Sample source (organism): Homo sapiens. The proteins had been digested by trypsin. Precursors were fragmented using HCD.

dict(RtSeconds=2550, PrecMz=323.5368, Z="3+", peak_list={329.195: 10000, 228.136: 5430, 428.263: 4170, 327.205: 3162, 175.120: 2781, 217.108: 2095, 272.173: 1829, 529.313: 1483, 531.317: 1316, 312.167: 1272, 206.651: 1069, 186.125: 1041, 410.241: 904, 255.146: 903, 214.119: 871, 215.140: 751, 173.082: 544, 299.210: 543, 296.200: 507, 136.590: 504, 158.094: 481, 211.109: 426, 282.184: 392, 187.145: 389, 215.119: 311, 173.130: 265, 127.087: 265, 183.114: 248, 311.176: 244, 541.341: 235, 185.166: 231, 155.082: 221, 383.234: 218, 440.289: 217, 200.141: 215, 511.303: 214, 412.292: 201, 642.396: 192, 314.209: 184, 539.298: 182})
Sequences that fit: {"LNVITVGPR": 0.99}
Modifications: none | Molecular formula: C43H77N13O12 | Theoretical neutral mass: 967.5815 Da | From protein: Catalase (CAT, P04040) | Position in protein: 39-47 | Species: Homo sapiens | Residues whose order the peaks leave open: L1-N2
Matched peaks:
329.195: y3
228.136: b2
428.263: y4
327.205: b3
175.120: y1
272.173: y2
529.313: y5
312.167: y3-17
186.125: internal-NV-28
255.146: y2-17
214.119: internal-NV
215.140: internal-IT
299.210: a3
296.200: internal-VIT-18
136.590: y2^2
158.094: y1-17
211.109: b2-17
187.145: internal-IT-28
127.087: internal-GP-28
541.341: b5
155.082: internal-GP
440.289: b4
200.141: a2
511.303: y5-18
412.292: a4
642.396: y6
314.209: internal-VIT